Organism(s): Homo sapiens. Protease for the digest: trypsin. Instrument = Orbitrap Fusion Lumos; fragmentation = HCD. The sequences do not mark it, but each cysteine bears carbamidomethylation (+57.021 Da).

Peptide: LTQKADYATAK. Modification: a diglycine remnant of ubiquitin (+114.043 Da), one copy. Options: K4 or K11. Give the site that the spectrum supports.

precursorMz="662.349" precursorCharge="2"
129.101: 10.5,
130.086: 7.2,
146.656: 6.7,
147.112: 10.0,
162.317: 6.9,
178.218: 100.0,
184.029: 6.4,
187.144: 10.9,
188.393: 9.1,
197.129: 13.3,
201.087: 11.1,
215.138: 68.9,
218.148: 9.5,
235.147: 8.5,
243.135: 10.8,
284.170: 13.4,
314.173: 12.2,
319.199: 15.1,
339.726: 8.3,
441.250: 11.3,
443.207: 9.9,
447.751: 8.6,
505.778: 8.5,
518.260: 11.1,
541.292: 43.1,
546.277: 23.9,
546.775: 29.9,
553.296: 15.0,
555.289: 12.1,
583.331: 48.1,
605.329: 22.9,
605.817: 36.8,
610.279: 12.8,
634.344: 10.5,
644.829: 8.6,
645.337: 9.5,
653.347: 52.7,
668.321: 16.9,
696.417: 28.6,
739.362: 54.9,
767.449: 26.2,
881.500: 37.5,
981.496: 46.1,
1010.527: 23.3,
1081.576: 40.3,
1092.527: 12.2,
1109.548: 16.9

Putting the modification on K4 matches y3 at 319.199, y6 at 668.321 and y7 at 739.362; putting it on K11 does not. The site turns out to be K4: LTQK(gg)ADYATAK.

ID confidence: very strong
Interpreted peaks: 129.10 [y1-H2O]; 130.09 [y1-NH3]; 147.11 [y1]; 187.14 [a2]; 197.13 [b2-H2O]; 215.14 [b2]; 218.15 [y2]; 319.20 [y3]; 546.28 [y9-H2O++]; 546.78 [y9-NH3++]; 553.30 [y5]; 555.29 [y9++]; 605.82 [y10++]; 653.35 [prec-H2O++]; 668.32 [y6]; 739.36 [y7]; 981.50 [y8]; 1092.53 [y9-NH3]; 1109.55 [y9]